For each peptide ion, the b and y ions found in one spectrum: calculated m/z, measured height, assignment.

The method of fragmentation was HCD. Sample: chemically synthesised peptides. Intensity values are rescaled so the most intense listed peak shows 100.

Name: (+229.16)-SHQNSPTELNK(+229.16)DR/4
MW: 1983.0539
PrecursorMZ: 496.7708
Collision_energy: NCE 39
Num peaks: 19
175.119 46 y1
227.634 17 b2^2
291.664 39 b3^2
317.202 24 b1
348.685 33 b4^2
381.227 5 y4^2
392.201 13 b5^2
401.229 9 y8^3
437.769 28 y5^2
454.261 76 b2
502.290 17 y6^2
552.814 38 y7^2
582.320 10 b3
601.341 100 y8^2
603.988 2 b12^3
644.857 32 y9^2
696.363 6 b4
701.878 22 y10^2
783.395 2 b5

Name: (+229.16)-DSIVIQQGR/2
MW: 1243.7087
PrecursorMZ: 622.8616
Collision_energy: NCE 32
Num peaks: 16
175.119 45 y1
232.140 5 y2
345.197 30 b1
360.199 6 y3
432.229 19 b2
488.258 11 y4
545.313 41 b3
601.342 28 y5
644.382 100 b4
700.410 25 y6
757.466 67 b5
813.494 14 y7
885.524 34 b6
900.526 74 y8
1013.583 9 b7
1070.604 23 b8

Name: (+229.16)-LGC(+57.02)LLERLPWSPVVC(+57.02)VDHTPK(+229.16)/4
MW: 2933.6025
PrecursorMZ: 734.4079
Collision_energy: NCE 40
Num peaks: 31
237.168 1 y2^2
343.254 16 b1
356.221 2 y4^2
376.276 25 y1
400.276 2 b2
473.328 100 y2
536.313 11 b7^2
560.306 6 b3
574.376 18 y3
592.855 7 b8^2
641.381 3 b9^2
673.390 8 b4
690.879 2 y10^2
711.435 6 y4
734.395 99 y11^2
777.937 36 b11^2
786.474 8 b5
787.752 2 b18^3
821.434 1 b19^3
826.462 12 y5
875.997 33 b13^2
915.517 5 b6
925.530 20 y6
1005.547 11 b15^2
1055.081 2 b16^2
1085.561 2 y7
1112.595 25 b17^2
1231.648 1 b19^2
1380.751 1 y10
1467.783 1 y11
1554.866 2 b11

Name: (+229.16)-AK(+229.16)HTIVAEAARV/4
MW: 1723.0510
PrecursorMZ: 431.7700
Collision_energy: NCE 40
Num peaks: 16
265.846 19 b3^3
274.187 3 y2
299.529 21 b4^3
301.207 5 b1
329.736 65 b2^2
345.224 7 y3
398.266 100 b3^2
416.262 28 y4
448.790 56 b4^2
505.332 11 b5^2
545.304 17 y5
554.866 3 b6^2
616.341 49 y6
658.465 2 b2
715.410 19 y7
828.494 1 y8

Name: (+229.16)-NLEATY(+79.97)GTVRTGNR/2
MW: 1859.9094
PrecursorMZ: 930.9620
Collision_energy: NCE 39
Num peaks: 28
175.119 19 y1
289.162 5 y2
344.213 100 b1
346.183 16 y3
447.231 23 y4
457.297 44 b2
586.340 65 b3
602.777 1 y10^2
603.332 3 y5
638.296 3 y11^2
657.377 22 b4
702.401 2 y6
702.817 1 y12^2
707.850 5 b10^2
758.425 12 b5
786.885 2 b12^2
803.448 4 y7
843.906 16 b13^2
860.470 16 y8
1001.454 2 b6
1058.476 3 b7
1103.499 2 y9
1159.523 1 b8
1204.547 2 y10
1258.592 3 b9
1275.584 4 y11
1404.627 1 y12
1414.693 1 b10

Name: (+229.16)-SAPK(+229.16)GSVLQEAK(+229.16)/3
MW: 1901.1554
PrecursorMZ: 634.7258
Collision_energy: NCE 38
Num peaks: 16
317.202 25 b1
376.276 100 y1
388.239 43 b2
447.313 61 y2
450.289 18 b5^2
493.805 45 b6^2
543.340 65 b7^2
576.355 39 y3
599.882 53 b8^2
663.911 47 b9^2
704.414 47 y4
728.432 41 b10^2
757.969 43 y10^2
793.488 31 y11^2
817.498 24 y5
1060.620 18 y8

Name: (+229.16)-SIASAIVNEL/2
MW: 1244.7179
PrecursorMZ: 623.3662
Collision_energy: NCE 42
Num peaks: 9
132.102 5 y1
317.202 9 b1
430.286 13 b2
501.323 17 b3
588.355 48 b4
659.393 100 b5
772.477 42 b6
871.545 5 b7
985.588 1 b8